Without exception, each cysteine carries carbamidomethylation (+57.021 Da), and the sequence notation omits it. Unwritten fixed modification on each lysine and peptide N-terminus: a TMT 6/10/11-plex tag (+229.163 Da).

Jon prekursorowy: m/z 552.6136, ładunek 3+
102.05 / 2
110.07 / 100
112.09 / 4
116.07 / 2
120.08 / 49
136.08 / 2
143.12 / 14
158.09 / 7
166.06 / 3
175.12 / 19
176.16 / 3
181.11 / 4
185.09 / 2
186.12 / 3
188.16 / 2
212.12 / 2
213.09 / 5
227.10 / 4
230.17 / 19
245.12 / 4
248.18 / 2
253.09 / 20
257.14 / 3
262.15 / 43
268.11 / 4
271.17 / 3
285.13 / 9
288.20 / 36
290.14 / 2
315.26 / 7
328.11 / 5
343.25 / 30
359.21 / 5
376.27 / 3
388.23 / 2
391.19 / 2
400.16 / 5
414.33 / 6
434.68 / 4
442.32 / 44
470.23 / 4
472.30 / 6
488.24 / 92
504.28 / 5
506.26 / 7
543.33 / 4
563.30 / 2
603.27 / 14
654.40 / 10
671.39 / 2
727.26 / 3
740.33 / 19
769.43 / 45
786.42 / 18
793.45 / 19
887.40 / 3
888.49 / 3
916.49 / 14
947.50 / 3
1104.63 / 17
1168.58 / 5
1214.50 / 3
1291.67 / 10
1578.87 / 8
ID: LVPDDFHDPESR (0.99)
Mods: only the fixed ones
Molecular formula: C70[13C]4H111N18[15N]O24
Calculated monoisotopic mass: 1654.8154 Da
Mass error: +2.2 ppm
Matched intensity: 75%
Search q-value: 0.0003
Order not shown by the fragments: P3-D4
Peak labels:
- imm E, 102.05
- imm H, 110.07
- imm R-NH3, 112.09
- imm F, 120.08
- y1-NH3, 158.09
- y1, 175.12
- int(PD-CO), 185.09
- int(PD), 213.09
- int(PE), 227.10
- tag ion, 230.17
- y2-NH3, 245.12
- int(HD), 253.09
- int(FH-CO), 257.14
- y2, 262.15
- int(FH), 285.13
- a1, 315.26
- int(PDD), 328.11
- b1, 343.25
- y3, 391.19
- int(DFH), 400.16
- a2, 414.33
- b2, 442.32
- y4-H2O, 470.23
- y4, 488.24
- y5, 603.27
- b4, 654.40
- int(PDDFHD), 727.26
- y6, 740.33
- b5, 769.43
- y7, 887.40
- a6, 888.49
- b6, 916.49
- b8, 1168.58
- y10, 1214.50

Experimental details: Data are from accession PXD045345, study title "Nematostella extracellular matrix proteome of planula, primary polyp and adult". Organism: Nematostella vectensis. Recorded for this sample: material: decellularized mesoglea (extracellular matrix). Digestion was done with trypsin. Source instrument: Q Exactive.